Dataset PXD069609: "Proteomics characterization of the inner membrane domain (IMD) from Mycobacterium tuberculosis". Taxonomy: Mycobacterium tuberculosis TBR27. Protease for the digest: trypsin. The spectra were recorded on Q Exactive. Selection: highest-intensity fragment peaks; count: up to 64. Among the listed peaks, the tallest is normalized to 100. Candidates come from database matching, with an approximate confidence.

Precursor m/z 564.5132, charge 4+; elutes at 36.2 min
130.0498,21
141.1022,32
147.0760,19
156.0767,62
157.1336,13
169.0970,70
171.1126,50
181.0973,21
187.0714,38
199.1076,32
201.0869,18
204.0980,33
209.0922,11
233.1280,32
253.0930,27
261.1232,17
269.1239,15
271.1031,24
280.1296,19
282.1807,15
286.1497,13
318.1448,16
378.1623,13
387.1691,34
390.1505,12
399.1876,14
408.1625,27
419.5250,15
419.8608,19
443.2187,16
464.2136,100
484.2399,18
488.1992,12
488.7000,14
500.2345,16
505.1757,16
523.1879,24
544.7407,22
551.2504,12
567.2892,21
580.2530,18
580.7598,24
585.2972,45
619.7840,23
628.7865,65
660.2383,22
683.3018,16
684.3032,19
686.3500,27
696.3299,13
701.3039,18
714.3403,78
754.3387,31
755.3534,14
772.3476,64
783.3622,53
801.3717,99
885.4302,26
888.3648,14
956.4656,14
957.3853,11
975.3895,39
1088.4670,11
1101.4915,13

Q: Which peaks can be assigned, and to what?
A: internal-PA-CO (141.1022); y1 (156.0767); internal-PA (169.0970); internal-IG (171.1126); internal-PT-H2O (181.0973); internal-GE (187.0714); internal-PT (199.1076); y2-H2O (253.0930); b2-NH3 (269.1239); y2 (271.1031); internal-PAI (282.1807); b2 (286.1497); y6-H2O++ (378.1623); y6++ (387.1691); y3-H2O (390.1505); y3 (408.1625); y11+++ (419.5250); y11+++ iso1 (419.8608); internal-PAISD (484.2399); y8++ (488.1992); y8++ iso1 (488.7000); b9++ (500.2345); y4-H2O (505.1757); y4 (523.1879); y9++ (544.7407); b5-H2O (567.2892); y10++ (580.2530); y10++ iso1 (580.7598); b5 (585.2972); y11-H2O++ (619.7840); y11++ (628.7865); a6 (686.3500); b6-H2O (696.3299); b6 (714.3403); b7-H2O (783.3622); b7 (801.3717); y7 (888.3648); y8-H2O (957.3853); y8 (975.3895); y9 (1088.4670)

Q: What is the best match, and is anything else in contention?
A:
1. ERIGEESPTPAISDLHDHDH, 99%

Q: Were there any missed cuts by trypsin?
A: missed=1; after R2.

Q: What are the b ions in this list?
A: b2, b5, b6, b7 and b9.

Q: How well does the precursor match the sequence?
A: From the calculated m/z, 564.5135, an error of -0.6 ppm follows.

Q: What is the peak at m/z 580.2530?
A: The m/z 580.2530 peak is y10++, meaning the last 10 residues (AISDLHDHDH), charge 2+.